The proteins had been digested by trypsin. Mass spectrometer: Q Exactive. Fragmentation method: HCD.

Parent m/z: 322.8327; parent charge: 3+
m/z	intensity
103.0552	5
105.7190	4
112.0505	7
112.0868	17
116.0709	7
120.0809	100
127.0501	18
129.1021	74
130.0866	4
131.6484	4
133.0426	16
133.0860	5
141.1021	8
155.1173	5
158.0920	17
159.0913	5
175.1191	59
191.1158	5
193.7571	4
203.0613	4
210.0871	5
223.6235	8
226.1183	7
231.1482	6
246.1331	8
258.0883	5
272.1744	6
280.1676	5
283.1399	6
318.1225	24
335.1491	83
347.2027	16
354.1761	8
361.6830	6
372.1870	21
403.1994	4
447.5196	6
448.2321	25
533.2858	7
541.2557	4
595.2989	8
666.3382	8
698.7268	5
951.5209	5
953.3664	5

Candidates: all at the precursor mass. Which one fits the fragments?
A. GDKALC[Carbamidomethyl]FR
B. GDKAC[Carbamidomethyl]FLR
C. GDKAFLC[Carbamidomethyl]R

Which one? C, GDKAFLC[Carbamidomethyl]R.

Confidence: 99%
Interpreted peaks:
mz,ion
175.1191,y1
335.1491,y2
448.2321,y3
595.2989,y4
666.3382,y5
372.1870,b4
158.0920,y1-NH3
318.1225,y2-NH3
283.1399,b3-H2O
354.1761,b4-H2O
112.0868,immonium R-NH3
120.0809,immonium F
133.0426,immonium C(cam)